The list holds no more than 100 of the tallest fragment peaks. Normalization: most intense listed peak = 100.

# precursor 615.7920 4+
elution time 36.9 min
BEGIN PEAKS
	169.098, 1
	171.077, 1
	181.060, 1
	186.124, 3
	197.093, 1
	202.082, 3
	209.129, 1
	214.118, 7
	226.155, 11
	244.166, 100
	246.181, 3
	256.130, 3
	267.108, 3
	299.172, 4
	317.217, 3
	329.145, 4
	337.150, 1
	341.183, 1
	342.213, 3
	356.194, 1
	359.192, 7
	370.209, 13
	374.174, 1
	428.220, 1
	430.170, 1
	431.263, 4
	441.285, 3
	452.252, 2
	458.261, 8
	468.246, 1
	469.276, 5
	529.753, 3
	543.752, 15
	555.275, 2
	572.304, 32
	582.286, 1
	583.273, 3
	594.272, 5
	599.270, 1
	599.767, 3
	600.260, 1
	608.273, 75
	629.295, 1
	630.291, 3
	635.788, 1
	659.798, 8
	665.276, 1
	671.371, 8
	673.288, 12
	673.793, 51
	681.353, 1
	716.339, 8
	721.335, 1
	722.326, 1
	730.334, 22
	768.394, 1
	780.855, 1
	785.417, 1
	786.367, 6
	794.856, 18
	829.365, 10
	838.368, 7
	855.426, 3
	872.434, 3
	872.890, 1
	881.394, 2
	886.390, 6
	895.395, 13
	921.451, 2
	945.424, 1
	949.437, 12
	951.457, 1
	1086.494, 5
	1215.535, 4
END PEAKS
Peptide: TREGNDLYHEMIESNVNVDPK (confidence 0.99)
Modified residues: none
Backbone bonds with an ion: 14 of 20
Protein: ATP synthase subunit beta (atpD, Q9A2V9)
Residues: 246-266
Species: Caulobacter vibrioides
Ion assignments: 244.17 -> y2; 608.27 -> b10++; 673.79 -> b11++; 572.30 -> y5; 730.33 -> b12++; 794.86 -> b13++; 543.75 -> b9++; 895.40 -> b15++; 673.29 -> b6; 949.44 -> b8; 226.16 -> y2-H2O; 829.37 -> b14-H2O++; 671.37 -> y6; 458.26 -> y4; 838.37 -> b14++; 214.12 -> internal-NV; 359.19 -> y3; 786.37 -> b7; 886.39 -> b15-H2O++; 1086.49 -> b9; 329.15 -> internal-NVD; 1215.54 -> b10; 202.08 -> internal-SN; 267.11 -> internal-HE; 186.12 -> internal-NV-CO; 630.29 -> b16+++; 855.43 -> y8-NH3; 555.28 -> y5-NH3; 785.42 -> y7; 721.34 -> b12-H2O++; 341.18 -> y3-H2O; 768.39 -> y7-NH3; 374.17 -> internal-EMI; 337.15 -> b6++; 599.27 -> b10-H2O++; 665.28 -> b11-NH3++; 430.17 -> internal-YHE

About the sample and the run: Sampled organism(s): Caulobacter vibrioides. Conditions of this sample: strain: NA1000 derivative; material: cells; extract: anti-FLAG co-immunoprecipitation after formaldehyde crosslinking. For digestion, trypsin was used. The instrument in this experiment was Q Exactive Plus; ions were fragmented by HCD.